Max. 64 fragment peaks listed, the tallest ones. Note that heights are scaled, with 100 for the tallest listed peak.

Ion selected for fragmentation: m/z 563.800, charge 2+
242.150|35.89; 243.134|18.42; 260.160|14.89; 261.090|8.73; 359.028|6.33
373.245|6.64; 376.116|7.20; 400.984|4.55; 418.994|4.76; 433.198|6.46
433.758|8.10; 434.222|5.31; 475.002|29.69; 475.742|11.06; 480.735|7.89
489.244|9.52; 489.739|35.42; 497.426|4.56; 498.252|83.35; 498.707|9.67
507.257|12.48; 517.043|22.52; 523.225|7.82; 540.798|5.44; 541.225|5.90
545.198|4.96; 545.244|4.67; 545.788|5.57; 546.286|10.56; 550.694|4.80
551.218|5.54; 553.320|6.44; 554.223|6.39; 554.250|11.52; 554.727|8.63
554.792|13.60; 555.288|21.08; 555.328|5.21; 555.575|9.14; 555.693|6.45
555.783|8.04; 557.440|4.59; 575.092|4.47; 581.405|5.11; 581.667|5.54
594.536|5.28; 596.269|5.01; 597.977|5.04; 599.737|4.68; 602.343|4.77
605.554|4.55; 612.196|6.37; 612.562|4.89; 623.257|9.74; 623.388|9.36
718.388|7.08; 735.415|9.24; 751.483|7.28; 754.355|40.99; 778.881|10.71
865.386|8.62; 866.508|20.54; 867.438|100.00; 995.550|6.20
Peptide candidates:
1. MEDKHIIQL: secure, 99%
Modifications: none
Backbone bonds with an ion: 7 of 8
Organism: Homo sapiens
Neutral mass: 1125.585 Da
Assigned peaks: 867.438: b(7); 498.252: b(8)²⁺; 754.355: b(6); 242.150: y(2)-H2O; 489.739: b(8)-NH3²⁺; 555.288: precursor-NH3²⁺; 866.508: y(7); 243.134: y(2)-NH3; 260.160: y(2); 554.792: precursor-H2O²⁺; 623.257: b(5)-H2O; 489.244: b(8)-H2O²⁺; 623.388: y(5); 261.090: b(2); 433.758: y(7)²⁺; 751.483: y(6); 376.116: b(3); 373.245: y(3); 995.550: y(8); 434.222: b(7)²⁺

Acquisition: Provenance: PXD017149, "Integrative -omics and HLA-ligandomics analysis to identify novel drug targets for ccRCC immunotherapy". Organism: Homo sapiens. Conditions of this sample: material: tumor tissue; clinical group: clear cell renal cell carcinoma; extract: HLA class I peptides (W6/32 immunoprecipitation). Prep note: protease digestion skipped. Data were collected with CID fragmentation on LTQ Orbitrap.